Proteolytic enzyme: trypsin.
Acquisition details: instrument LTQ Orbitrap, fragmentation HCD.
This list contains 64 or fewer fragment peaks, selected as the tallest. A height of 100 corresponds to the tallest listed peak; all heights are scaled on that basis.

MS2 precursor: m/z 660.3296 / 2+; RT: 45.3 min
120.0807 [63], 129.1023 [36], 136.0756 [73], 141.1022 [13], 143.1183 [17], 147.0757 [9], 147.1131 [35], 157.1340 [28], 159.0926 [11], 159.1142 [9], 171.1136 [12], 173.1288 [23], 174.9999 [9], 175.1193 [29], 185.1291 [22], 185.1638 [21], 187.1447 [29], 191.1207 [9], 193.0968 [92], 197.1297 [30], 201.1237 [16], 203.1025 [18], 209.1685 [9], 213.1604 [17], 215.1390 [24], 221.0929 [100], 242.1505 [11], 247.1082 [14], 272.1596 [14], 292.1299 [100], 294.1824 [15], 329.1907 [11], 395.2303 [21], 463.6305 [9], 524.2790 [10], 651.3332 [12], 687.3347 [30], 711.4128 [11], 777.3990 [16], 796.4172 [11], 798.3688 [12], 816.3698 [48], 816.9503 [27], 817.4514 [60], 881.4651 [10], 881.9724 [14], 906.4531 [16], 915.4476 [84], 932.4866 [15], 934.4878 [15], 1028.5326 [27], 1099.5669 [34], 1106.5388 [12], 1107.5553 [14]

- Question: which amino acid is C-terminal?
  The residue is lysine (K).

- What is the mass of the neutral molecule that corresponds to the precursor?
  1318.645 Da; that is (m/z − 1.00728) times 2.

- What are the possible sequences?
  1. GYALVEYETFK 0.99

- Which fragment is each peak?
  y1 +K (147.11) | y2 +F (294.18) | y3 +T (395.23) | y5 +YE (687.33) | y7 +VE (915.45) | y8 +L (1028.53) | y9 +A (1099.57) | b2 +GY (221.09) | b3 +A (292.13) | y1-18 (129.10) | y6-18 (798.37) | a2 (193.10) | AL-28 internal (157.13) | AL internal (185.13) | LV-28 internal (185.16) | LV internal (213.16) | imm(F) (120.08) | imm(Y) (136.08)